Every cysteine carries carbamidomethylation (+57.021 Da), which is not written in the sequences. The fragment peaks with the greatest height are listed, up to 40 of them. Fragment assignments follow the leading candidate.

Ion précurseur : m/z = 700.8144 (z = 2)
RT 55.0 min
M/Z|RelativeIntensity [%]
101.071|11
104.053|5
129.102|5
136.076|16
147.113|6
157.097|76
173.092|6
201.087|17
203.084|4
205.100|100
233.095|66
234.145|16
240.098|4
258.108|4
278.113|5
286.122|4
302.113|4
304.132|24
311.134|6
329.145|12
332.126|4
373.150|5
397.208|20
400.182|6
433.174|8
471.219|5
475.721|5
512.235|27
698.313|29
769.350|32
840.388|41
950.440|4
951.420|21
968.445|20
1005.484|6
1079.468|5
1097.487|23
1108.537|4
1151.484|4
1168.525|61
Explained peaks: 147.113 = y(1), 234.145 = y(2), 397.208 = y(3), 512.235 = y(4), 698.313 = y(5), 769.350 = y(6), 840.388 = y(7), 968.445 = y(8), 1097.487 = y(9), 1168.525 = y(10), 233.095 = b(2), 304.132 = b(3), 433.174 = b(4), 129.102 = y(1)-H2O, 950.440 = y(8)-H2O, 951.420 = y(8)-NH3, 475.721 = y(8)-H2O 2+, 1079.468 = y(9)-H2O, 286.122 = b(3)-H2O, 205.100 = a(2), 173.092 = internal AE-CO, 201.087 = internal AE, 203.084 = internal MA, 240.098 = internal EQ-H2O, 258.108 = internal EQ, 302.113 = internal WD, 311.134 = internal AEQ-H2O, 329.145 = internal AEQ, 332.126 = internal MAE, 373.150 = internal AWD, 400.182 = internal AEQA, 101.071 = Q immonium, 104.053 = M immonium, 136.076 = Y immonium
Interpretation: TMAEQAAWDYSK (confidence 99%)
Modifications: none
Mass error: +4.6 ppm
Explained intensity: 86%
Backbone bonds with an ion: 10 of 11
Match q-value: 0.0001
Source protein: NAD-dependent epimerase/dehydratase domain-containing protein (AXG93_815s1630, A0A176W0A0)
Taxon: Marchantia polymorpha

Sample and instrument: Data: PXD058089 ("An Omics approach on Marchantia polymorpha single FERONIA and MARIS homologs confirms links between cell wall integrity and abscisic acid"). organism=Marchantia polymorpha. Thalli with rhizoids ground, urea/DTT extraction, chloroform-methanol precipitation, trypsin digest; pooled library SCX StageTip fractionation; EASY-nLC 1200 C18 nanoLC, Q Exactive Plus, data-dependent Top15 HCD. Sample details: run type: fraction series; material: thallus with rhizoids; pooled conditions: Tak-1, Tak-2, Mpfer-1, Mpmri-1; extract: strong cation exchange fractionation; fraction: SCX fraction 5. The proteins were cleaved with trypsin. Mass spectrometer: Q Exactive Plus. Fragmentation method: HCD.